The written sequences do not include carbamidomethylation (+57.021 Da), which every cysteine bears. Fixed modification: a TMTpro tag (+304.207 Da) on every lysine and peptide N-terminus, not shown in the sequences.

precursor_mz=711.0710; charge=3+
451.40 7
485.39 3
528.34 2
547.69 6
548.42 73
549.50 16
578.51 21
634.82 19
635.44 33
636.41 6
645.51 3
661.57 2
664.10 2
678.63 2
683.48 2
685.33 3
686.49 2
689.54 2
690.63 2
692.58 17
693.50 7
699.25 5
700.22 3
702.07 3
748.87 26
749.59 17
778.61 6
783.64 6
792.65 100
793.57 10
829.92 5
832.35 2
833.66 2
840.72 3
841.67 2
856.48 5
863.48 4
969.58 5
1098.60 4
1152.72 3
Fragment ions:
* 451.40 = y1 +K
* 548.42 = y2 +P
* 635.44 = y3 +S
* 863.48 = y5 +DL
* 856.48 = b5
* 969.58 = b6 +L
* 1098.60 = b7 +E
* 578.51 = b8^2 +G
* 634.82 = b9^2 +L
* 692.58 = b10^2 +D
* 748.87 = b11^2 +L
* 792.65 = b12^2 +S
* 528.34 = b3-18
* 683.48 = b10-18^2
* 549.50 = y2 isotope
* 636.41 = y3 isotope
Top candidate: SGPFYLEGLDLSPK (almost certain)
Modifications: only the fixed ones
Monoisotopic mass: 2130.1858 Da
Precursor error: +2.5 ppm
Explained intensity: 77%
Bond coverage: 9 of 13
Protein: Atrial natriuretic peptide receptor 2 (Npr2, P16067)
Location: 721-734
Protein's organism: Rattus norvegicus
Precursor neutral mass: 2130.191 Da
Residues the ladder does not order: S1-Y5

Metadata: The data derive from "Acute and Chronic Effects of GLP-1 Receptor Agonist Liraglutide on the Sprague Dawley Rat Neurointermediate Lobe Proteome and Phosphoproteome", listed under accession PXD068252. The biological source of the sample is Rattus norvegicus. Sample details: material: neurointermediate lobe of pituitary; strain: Sprague Dawley; fraction: 12. Proteolytic enzyme: trypsin. Acquired on Orbitrap Fusion Lumos with CID. Fragment tolerance: 0.5 m/z.